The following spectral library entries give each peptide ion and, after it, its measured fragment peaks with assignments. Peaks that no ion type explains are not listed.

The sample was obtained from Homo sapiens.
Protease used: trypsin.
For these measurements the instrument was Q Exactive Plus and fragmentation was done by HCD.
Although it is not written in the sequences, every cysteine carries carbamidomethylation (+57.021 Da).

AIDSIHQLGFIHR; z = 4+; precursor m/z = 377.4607
    120.081 / 999 F immonium
    156.593 / 89 y2++
    157.134 / 950 a2+
    158.093 / 85 y1-NH3+
    175.119 / 702 y1+
    185.129 / 109 b2+
    251.151 / 133 int. IH
    266.125 / 194 int. HQ
    294.168 / 76 y2-H2O+
    295.151 / 115 y2-NH3+
    312.178 / 594 y2+
    379.210 / 109 int. IHQ
    425.263 / 364 y3+
    453.209 / 140 int. DSIH
    504.281 / 135 y8++
    572.332 / 152 y4+
    629.353 / 376 y5+
    742.437 / 213 y6+
    870.495 / 208 y7+
Estimated confidence: near certain

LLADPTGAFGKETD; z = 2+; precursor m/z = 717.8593
    120.081 / 137 F immonium
    171.113 / 76 int. PT-CO
    186.124 / 104 int. GK
    199.108 / 78 int. PT
    199.181 / 999 a2+
    227.176 / 634 b2+
    235.092 / 66 y2+
    256.130 / 154 int. PTG
    298.213 / 96 b3+
    300.156 / 131 int. LAD
    327.167 / 79 int. PTGA
    333.194 / 58 int. FGK
    413.242 / 92 b4+
    474.236 / 55 int. PTGAF
    492.231 / 67 y4+
    511.745 / 107 y10++
    549.252 / 171 y5+
    696.321 / 146 y6+
    824.379 / 140 y8+
    925.430 / 72 y9+
    1004.473 / 75 y10-H2O+
    1022.480 / 395 y10+
    1137.506 / 52 y11+
    1208.547 / 99 y12+
Estimated confidence: near certain